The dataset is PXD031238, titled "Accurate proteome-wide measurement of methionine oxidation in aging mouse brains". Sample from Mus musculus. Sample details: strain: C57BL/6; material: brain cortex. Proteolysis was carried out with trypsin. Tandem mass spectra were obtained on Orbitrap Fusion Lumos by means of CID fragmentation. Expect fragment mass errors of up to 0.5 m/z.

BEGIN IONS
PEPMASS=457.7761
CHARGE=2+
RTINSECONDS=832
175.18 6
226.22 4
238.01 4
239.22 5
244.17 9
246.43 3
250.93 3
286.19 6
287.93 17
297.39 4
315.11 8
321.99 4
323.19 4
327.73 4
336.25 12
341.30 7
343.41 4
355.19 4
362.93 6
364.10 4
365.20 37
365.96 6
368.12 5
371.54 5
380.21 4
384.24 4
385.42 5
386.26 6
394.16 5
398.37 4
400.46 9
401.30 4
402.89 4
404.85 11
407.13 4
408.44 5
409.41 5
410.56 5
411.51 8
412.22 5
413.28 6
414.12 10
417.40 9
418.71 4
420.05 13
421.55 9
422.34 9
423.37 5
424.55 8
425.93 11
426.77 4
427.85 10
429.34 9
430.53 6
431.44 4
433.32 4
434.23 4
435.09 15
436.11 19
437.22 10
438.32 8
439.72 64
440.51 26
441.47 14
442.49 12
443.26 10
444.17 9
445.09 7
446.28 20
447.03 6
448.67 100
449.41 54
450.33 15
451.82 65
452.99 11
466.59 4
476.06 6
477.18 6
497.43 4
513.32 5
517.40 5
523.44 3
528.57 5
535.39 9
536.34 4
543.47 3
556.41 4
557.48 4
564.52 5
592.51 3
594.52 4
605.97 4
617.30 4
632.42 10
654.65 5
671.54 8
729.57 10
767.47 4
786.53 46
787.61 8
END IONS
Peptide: KGPPPPPPK, near certain
Monoisotopic mass: 913.5385 Da
Mass error: -1.0 ppm
Explained intensity: 25%
Bonds covered: 6 of 8
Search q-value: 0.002
Precursor neutral mass: 913.538 Da
Identified fragments: {"244.17": "y2", "341.30": "y3", "365.20": "y7++", "380.21": "b4", "448.67": "parent-H2O++", "535.39": "y5", "536.34": "y5 iso1", "556.41": "b6-H2O", "632.42": "y6", "671.54": "b7", "729.57": "y7", "786.53": "y8", "787.61": "y8 iso1"}